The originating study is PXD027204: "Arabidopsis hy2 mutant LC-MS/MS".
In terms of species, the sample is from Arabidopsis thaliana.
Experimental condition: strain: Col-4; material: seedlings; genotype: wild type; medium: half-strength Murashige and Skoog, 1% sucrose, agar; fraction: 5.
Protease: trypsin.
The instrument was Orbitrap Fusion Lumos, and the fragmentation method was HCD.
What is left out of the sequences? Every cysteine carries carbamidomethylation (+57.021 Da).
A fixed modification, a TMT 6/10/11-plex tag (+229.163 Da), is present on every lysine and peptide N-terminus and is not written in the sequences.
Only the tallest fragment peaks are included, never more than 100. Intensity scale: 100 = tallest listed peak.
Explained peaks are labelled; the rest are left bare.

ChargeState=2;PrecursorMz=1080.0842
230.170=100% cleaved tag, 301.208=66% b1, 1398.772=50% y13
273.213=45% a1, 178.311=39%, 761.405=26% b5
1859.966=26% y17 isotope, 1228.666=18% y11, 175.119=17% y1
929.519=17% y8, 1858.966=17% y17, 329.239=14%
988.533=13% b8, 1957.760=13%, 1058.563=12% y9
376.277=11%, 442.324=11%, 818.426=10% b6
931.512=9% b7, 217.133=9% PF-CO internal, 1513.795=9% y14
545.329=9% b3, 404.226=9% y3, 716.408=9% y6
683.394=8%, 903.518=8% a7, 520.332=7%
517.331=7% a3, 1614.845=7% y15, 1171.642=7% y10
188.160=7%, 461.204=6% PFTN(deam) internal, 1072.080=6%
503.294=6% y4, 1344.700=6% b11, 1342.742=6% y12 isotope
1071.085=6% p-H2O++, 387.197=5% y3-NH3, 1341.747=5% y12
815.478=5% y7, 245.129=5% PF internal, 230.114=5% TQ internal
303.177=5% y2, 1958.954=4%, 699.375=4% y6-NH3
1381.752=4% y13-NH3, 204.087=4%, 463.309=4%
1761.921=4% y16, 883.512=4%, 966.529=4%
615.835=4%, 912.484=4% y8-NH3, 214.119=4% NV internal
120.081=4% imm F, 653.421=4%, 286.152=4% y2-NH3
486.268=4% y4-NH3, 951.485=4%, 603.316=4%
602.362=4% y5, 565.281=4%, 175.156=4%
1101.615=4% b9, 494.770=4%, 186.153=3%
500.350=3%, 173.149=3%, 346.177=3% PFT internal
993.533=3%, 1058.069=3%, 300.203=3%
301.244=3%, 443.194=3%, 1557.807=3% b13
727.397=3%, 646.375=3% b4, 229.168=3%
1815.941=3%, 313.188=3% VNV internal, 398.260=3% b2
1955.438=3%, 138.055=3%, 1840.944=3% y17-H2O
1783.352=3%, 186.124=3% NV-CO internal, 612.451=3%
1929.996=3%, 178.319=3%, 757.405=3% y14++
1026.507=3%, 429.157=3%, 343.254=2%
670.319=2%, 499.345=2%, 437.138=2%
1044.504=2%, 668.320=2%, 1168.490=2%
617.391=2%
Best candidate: APFTN(deam)GLGLENVNVVTQR, 0.99
Cleavages seen: 17 of 17 | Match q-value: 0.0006 | Observed mass: 2158.154 Da | Order not shown by the fragments: none